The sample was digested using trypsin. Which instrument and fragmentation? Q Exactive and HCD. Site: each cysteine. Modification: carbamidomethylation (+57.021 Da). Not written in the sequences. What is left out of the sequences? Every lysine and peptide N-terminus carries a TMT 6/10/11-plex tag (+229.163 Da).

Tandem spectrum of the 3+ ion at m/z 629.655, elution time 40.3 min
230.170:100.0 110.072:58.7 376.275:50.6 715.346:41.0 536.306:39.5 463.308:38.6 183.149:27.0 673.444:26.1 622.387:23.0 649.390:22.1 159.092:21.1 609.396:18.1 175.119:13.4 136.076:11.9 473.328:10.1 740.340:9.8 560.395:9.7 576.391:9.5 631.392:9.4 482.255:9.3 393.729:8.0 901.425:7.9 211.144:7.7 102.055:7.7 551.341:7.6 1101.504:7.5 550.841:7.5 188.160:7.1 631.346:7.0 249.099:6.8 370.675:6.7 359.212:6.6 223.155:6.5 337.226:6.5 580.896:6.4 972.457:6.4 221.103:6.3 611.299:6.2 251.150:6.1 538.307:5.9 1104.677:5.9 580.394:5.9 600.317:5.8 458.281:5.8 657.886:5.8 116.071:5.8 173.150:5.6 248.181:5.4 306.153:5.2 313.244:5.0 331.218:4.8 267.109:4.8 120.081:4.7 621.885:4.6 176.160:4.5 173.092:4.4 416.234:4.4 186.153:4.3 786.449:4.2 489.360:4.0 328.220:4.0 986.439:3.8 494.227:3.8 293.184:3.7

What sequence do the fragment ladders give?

The neutral mass is 1885.943 Da for the 3+ precursor at m/z 629.655.

Starting from water plus a proton (19.018), the y series reads from the C-terminus:
y1 376.275: +357.257 = K(+229.16)
y2 536.306: +160.031 = C(+57.02)
y3 649.390: +113.084 = L/I
y4 786.449: +137.059 = H
Gap between the last y ion and the whole peptide (MH+): 1100.50 = unidentified residues

Series: b; read from: N-terminus; start: a proton (1.007):
b1 359.212: +358.205 = E with the terminal +229.16
b2 416.234: +57.022 = G
b4 600.317: +184.083 = a gap consistent with P + S
b5 715.346: +115.029 = D
b6 901.425: +186.079 = W
b7 972.457: +71.032 = A
b8 1101.504: +129.047 = E

Putting the steps together: EG{184.083}DWAEHLCK. This is not a full sequence. Any L could be I.

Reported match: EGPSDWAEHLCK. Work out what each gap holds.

184.083: PS, 184.085 by calculation
Calculated mass 1885.940 Da; observed 1885.943 Da.

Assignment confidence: confident, 99%
Fragment ions: {"230.170": "intact tag", "110.072": "imm H", "376.275": "y1", "715.346": "b5", "536.306": "y2", "649.390": "y3", "159.092": "imm W", "393.729": "y4++", "901.425": "b6", "102.055": "imm E", "1101.504": "b8", "359.212": "b1", "972.457": "b7", "600.317": "b4", "331.218": "a1", "416.234": "b2", "786.449": "y4"}